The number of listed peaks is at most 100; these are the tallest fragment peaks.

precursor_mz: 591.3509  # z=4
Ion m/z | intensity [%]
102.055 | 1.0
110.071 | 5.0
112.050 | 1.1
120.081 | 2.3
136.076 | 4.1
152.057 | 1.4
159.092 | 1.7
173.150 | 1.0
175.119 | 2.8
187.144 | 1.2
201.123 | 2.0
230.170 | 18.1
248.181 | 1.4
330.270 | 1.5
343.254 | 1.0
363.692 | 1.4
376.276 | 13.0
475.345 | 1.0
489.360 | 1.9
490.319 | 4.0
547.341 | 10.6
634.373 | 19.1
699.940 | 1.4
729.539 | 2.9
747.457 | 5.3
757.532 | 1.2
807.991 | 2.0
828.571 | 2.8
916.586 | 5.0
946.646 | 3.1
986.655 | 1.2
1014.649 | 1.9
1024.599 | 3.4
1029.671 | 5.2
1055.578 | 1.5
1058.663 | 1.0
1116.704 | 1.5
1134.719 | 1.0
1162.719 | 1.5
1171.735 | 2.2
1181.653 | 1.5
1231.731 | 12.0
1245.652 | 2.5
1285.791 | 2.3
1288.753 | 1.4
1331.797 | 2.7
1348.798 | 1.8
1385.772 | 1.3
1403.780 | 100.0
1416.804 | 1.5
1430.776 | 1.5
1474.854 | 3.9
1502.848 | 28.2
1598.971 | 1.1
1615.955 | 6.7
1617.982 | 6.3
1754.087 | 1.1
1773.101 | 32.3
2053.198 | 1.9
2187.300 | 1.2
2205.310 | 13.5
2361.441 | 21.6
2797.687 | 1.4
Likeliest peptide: [TMT6plex]-SLK[TMT6plex]EISDGDVIISGNK[TMT6plex], 0.99
Modifications: a TMT 6/10/11-plex tag on the N-terminus, a TMT 6/10/11-plex tag on K3 and a TMT 6/10/11-plex tag on K16
Precursor error: +0.9 ppm
Explained intensity: 60%
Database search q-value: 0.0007
From protein: Epidermal growth factor receptor (EGFR, P00533)
Location: 452-467
Species: Homo sapiens
Stretches of unproven order: S1-E4
Explained peaks: imm(E) (102.055) | internal-IS (201.123) | tag ion (230.170) | y1 (376.276) | y2 (490.319) | y3 (547.341) | y4 (634.373) | y5 (747.457) | b4 (916.586) | b5 (1029.671) | b6 (1116.704) | b7 (1231.731) | b8 (1288.753) | b9-H2O (1385.772) | b9 (1403.780) | a10 (1474.854) | b10 (1502.848)

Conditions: Material from Homo sapiens was analysed. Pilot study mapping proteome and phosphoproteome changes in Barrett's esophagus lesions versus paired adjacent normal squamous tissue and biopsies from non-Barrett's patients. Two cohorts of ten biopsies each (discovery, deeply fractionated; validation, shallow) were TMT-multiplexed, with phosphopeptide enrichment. Sample conditions: material: esophageal biopsy; multiplexed: Barrett's esophagus, paired adjacent normal and non-Barrett's control biopsies. Cleavage enzyme: trypsin. MS used: Q Exactive HF-X. Fragments with a clear isotope pattern were recalculated as singly charged ions.